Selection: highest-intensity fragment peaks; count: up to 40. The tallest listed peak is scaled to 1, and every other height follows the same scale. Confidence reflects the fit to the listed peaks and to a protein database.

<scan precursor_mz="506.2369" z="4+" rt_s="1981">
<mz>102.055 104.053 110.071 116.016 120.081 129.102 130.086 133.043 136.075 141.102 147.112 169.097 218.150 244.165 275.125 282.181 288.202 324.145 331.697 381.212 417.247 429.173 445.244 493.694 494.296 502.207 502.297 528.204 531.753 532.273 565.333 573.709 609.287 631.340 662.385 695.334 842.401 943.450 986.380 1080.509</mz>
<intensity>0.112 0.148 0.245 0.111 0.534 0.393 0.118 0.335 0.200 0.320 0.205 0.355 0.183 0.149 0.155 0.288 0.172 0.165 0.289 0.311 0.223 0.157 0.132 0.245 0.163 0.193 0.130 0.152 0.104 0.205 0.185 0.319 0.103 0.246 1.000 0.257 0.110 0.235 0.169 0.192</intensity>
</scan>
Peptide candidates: {"KHNN[+0.9840]C[+57.0215]MAEC[+57.0215]LTPAIYAK": "toss-up, 50%", "KHN[+0.9840]NC[+57.0215]MAEC[+57.0215]LTPAIYAK": "toss-up, 45%"}
The site of the modification is ambiguous.
Source protein: Creatine kinase S-type, mitochondrial (CKMT2, P17540)
Residues: 59-75
Taxon: Homo sapiens
Labelled peaks for the leading candidate: 147.112 y1, 218.150 y2, 381.212 y3, 494.296 y4, 565.333 y5, 662.385 y6, 331.697 y6^2, 429.173 b7^2, 986.380 b8, 493.694 b8^2, 573.709 b9^2, 129.102 y1-H2O, 130.086 y1-NH3, 141.102 internal PA-CO, 169.097 internal PA, 282.181 internal PAI, 445.244 internal PAIY, 102.055 Imm-E, 104.053 Imm-M, 110.071 Imm-H, 133.043 Imm-C(cam), 136.075 Imm-Y

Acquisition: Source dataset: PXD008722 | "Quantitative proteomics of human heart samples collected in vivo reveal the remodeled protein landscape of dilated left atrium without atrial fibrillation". This sample is of Homo sapiens origin. Sample details: material: right atrium biopsy; clinical group: mitral valve regurgitation; fraction: 2. Peptides were produced with trypsin as the protease. Peptides were fragmented with HCD and the spectra were recorded on Q Exactive.